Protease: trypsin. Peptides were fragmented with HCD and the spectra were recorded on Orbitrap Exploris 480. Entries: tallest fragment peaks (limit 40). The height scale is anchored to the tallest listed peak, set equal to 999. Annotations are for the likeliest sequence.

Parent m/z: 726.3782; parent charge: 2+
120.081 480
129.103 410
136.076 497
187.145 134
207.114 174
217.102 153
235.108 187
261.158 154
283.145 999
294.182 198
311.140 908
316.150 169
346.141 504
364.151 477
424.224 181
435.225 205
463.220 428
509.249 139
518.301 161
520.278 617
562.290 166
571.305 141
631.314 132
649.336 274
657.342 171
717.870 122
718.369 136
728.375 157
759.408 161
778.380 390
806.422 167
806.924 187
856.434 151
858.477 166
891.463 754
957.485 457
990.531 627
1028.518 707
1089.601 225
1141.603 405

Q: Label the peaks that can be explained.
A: 294.182 = y2 | 520.278 = y4 | 657.342 = y5 | 728.375 = y6 | 856.434 = y7 | 957.485 = y8 | 1028.518 = y9 | 1141.603 = y10 | 571.305 = y10++ | 311.140 = b2 | 424.224 = b3 | 129.103 = y1-H2O | 778.380 = b7-NH3 | 283.145 = a2 | 120.081 = imm F | 136.076 = imm Y

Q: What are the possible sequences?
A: YFIATQAHPEFK, probability 90%

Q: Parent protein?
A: CTP synthase (pyrG, Q6LYU4, Methanococcus maripaludis), residues 502 to 513.

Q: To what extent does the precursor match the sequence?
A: The theoretical value, m/z 726.3695, yields a relative error of +11.9 ppm.